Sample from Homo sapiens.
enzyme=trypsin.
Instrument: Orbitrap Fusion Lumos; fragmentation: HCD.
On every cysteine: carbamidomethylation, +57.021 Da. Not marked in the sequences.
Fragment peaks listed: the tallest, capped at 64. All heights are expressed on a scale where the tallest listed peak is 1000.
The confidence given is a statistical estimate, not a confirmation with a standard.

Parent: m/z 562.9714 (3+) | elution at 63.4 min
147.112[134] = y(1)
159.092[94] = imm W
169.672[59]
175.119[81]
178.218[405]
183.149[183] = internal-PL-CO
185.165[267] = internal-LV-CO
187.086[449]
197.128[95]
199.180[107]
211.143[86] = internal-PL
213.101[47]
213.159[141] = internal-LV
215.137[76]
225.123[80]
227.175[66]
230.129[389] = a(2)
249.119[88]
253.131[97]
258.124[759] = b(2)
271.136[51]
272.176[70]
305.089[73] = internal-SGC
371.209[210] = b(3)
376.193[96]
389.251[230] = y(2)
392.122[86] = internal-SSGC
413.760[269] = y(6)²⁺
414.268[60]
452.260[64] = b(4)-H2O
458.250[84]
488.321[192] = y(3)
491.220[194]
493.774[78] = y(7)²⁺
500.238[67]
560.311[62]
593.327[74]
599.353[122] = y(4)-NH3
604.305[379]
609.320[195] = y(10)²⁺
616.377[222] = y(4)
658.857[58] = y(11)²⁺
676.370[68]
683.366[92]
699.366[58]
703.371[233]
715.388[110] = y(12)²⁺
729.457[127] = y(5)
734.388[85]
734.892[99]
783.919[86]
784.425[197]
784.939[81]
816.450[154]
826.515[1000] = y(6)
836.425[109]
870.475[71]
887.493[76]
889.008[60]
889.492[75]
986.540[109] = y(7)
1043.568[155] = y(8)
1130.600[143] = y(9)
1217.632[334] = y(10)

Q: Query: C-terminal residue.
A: Lysine (K).

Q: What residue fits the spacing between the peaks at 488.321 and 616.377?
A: Delta = 128.056; match: glutamine (Q) (residue mass 128.059).

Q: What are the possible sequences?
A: AWLVSSGCPLQVK(gg)K, 98%

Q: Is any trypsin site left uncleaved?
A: Missed sites: 0.